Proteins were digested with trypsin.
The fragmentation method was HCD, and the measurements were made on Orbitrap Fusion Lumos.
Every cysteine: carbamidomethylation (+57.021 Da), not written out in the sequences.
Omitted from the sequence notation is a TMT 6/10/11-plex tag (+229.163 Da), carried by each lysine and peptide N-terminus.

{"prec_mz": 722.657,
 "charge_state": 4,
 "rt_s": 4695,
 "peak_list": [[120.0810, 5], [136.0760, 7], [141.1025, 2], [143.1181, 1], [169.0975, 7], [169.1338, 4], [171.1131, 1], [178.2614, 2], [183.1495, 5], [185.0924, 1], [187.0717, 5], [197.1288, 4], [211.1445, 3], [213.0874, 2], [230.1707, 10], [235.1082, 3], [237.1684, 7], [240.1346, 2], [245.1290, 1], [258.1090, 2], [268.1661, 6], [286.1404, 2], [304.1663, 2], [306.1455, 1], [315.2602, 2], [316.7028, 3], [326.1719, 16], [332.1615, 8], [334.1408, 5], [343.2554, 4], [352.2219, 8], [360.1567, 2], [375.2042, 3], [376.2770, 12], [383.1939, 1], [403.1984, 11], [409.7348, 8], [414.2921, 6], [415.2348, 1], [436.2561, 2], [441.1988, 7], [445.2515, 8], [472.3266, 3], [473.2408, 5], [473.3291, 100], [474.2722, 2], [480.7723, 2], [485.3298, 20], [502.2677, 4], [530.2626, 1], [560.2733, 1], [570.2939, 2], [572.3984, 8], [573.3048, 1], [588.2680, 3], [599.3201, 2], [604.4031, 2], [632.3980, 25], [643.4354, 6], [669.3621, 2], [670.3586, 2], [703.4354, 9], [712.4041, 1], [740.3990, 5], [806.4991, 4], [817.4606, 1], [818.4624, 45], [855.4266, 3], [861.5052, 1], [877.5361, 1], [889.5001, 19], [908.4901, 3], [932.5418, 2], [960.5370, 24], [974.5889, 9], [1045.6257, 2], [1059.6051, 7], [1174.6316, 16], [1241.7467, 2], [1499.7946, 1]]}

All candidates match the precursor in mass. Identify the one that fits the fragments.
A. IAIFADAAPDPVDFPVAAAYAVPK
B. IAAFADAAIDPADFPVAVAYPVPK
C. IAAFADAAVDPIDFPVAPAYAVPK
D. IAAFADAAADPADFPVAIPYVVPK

Option C: IAAFADAAVDPIDFPVAPAYAVPK.

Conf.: very high, 99%
Marked peaks:
m/z 473.33: y(2)
m/z 818.46: b(6)
m/z 632.40: b(4)
m/z 960.54: b(8)
m/z 485.33: b(3)
m/z 889.50: b(7)
m/z 1174.63: b(10)
m/z 326.17: int DPI
m/z 376.28: y(1)
m/z 403.20: int APAY
m/z 230.17: intact tag
m/z 703.44: b(5)
m/z 974.59: y(7)
m/z 572.40: y(3)
m/z 332.16: int PAY
m/z 1059.61: b(9)
m/z 237.17: y(2)^2+
m/z 136.08: immonium Y
m/z 441.20: int DPID
m/z 169.10: int AP
m/z 643.44: y(4)
m/z 414.29: b(2)
m/z 268.17: int PVA
m/z 187.07: int AD
m/z 334.14: int FAD
m/z 120.08: immonium F
m/z 473.24: int PIDF
m/z 183.15: int PI-28
m/z 343.26: b(1)
m/z 197.13: int PV
m/z 806.50: y(5)
m/z 502.27: int PAYAV
m/z 169.13: int PV-28
m/z 235.11: int AY
m/z 211.14: int PI
m/z 141.10: int AP-28
m/z 436.26: int PVAPA
m/z 1241.75: y(10)
m/z 315.26: a(1)
m/z 599.32: int PVAPAY
m/z 1045.63: y(8)
m/z 240.13: int APA
m/z 669.36: int PIDFPV
m/z 258.11: int ADA
m/z 286.14: int AVD
m/z 570.29: int PIDFP
m/z 604.40: a(4)
m/z 360.16: int DFP
m/z 932.54: a(8)
m/z 213.09: int DP
m/z 383.19: int AVDP
m/z 415.23: int FPVA
m/z 877.54: y(6)
m/z 143.12: int AV-28
m/z 1499.79: b(13)
m/z 171.11: int AV
m/z 245.13: int FP
m/z 861.51: a(7)
m/z 185.09: int DP-28
m/z 306.15: int AYA